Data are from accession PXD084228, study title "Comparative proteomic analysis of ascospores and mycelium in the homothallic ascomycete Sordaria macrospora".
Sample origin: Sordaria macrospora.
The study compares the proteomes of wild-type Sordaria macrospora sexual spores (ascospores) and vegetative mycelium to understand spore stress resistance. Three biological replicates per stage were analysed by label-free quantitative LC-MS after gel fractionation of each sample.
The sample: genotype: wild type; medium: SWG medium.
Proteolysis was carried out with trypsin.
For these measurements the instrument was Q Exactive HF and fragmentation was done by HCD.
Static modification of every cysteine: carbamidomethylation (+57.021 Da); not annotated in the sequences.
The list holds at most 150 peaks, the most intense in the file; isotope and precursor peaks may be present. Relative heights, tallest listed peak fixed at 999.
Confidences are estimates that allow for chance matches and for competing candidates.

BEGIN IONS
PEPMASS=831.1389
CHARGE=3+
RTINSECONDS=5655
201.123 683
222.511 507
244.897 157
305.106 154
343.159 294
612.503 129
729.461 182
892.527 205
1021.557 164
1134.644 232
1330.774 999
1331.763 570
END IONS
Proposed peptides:
* DLNVTSFALSLPVLEYQTLVLR: high
Modifications: none | Elemental formula: C115H187N27O34 | Calculated monoisotopic mass: 2490.3734 Da | Mass error: +8.6 ppm | Matched intensity: 65% | Cleavages seen: 6 of 21 | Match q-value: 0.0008 | Source protein: Coatomer subunit beta' (SMACR_03013, A0A8S8ZFS9) | Organism: Sordaria macrospora | Order not shown by the fragments: D1-N3, V4-L11, P12-V13, Q17-R22
Peak labels: a2 (201.123), b3 (343.159), y6 (729.461), y7 (892.527), y8 (1021.557), y9 (1134.644), y11 (1330.774)